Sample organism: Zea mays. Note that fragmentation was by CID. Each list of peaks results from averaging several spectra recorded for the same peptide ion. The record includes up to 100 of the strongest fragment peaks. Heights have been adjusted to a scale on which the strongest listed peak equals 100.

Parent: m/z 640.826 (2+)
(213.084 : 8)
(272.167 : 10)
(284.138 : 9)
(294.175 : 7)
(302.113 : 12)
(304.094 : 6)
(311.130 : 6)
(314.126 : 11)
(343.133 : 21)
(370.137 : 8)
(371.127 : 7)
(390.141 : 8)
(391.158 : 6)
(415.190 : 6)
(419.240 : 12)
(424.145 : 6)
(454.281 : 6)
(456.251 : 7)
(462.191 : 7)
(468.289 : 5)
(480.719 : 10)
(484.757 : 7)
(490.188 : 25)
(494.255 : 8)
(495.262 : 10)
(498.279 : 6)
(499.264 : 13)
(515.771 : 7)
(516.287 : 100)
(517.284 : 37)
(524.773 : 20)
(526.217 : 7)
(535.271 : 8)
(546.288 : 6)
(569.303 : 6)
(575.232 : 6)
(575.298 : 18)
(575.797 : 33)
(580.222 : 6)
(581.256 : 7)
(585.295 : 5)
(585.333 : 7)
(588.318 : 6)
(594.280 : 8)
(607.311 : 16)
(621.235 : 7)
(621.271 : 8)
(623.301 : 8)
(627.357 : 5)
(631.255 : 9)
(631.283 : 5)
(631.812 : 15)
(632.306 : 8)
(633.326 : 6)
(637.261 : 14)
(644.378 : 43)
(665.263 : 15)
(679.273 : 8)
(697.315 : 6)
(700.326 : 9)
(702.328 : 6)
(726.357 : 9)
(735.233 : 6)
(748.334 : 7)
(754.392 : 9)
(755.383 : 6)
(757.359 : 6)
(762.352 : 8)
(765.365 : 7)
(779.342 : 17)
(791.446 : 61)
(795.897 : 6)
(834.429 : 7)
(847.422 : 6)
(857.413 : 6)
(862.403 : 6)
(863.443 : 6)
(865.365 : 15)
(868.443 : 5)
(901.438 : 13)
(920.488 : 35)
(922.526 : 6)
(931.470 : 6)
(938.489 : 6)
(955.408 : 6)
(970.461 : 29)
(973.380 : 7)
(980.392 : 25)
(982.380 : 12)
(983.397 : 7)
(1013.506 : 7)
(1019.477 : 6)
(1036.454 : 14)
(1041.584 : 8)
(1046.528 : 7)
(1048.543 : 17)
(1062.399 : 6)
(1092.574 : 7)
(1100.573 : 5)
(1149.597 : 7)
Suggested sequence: MTQEFKPPFR - almost certain
Calculated mass: 1279.6383 Da | Bond coverage: 7 of 9
Peak labels: {"b3-H2O+": 343.133, "y3+": 419.240, "a4+": 462.191, "b4+": 490.188, "y4-H2O+": 498.279, "y4-NH3+": 499.264, "y8-H2O++": 515.771, "y4+": 516.287, "y4+ isotope": 517.284, "y8++": 524.773, "y9++": 575.298, "y5-NH3+": 627.357, "p-H2O++": 631.812, "p-NH3++": 632.306, "b5+": 637.261, "y5+": 644.378, "b6-NH3+": 748.334, "b6+": 765.365, "y6+": 791.446, "b7+": 862.403, "y7+": 920.488, "y8+": 1048.543, "y9+": 1149.597}